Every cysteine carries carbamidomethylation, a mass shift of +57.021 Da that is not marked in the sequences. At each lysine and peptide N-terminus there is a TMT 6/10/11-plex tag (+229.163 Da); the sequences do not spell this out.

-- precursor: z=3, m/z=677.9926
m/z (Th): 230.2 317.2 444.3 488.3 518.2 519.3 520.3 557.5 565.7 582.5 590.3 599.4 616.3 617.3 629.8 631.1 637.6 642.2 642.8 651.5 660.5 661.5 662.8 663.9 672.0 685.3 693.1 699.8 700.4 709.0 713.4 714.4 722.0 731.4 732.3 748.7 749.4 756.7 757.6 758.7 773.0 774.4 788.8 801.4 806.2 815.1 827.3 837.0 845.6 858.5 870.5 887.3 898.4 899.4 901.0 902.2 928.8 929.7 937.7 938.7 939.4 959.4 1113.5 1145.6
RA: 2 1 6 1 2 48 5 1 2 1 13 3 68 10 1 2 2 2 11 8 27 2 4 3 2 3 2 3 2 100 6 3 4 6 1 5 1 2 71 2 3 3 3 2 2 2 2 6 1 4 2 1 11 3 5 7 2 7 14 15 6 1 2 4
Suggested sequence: SSDAPSQGGERN[+0.9840]GAQQGR
Assignment confidence: very strong
Mods: deamidation on N12
Formula: C76[13C]4H131N28[15N]O33
Theoretical neutral mass: 2030.9569 Da
Intensity explained: 69%
Bonds covered: 12 of 17
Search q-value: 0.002
Protein match: Lysyl oxidase homolog 1 (Loxl1, P97873)
Protein positions: 369-386
Species: Mus musculus
Observed mass: 2030.956 Da
Order not shown by the fragments: P5-S6, Q7-E10, G13-A14
Annotation:
616.3 y6
731.4 y7
444.3 y8 2+
722.0 y14 2+
757.6 y15 2+
815.1 y16 2+
858.5 y17 2+
519.3 b3
590.3 b4
774.4 b6
1145.6 b10
651.5 b11 2+
709.0 b12 2+
773.0 b14 2+
837.0 b15 2+
901.0 b16 2+
929.7 b17 2+
599.4 y6-NH3
870.5 y8-NH3
1113.5 y11-NH3
520.3 b3 M+1
617.3 y6 M+1
732.3 y7 M+1

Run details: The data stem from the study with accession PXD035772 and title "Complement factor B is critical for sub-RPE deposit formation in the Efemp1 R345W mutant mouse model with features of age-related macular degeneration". Organism: Mus musculus. The protein sample was treated with trypsin for digestion. Instrument used: Orbitrap Fusion Lumos. Fragmentation used: CID. The fragment scans are low resolution (about ±0.5 m/z).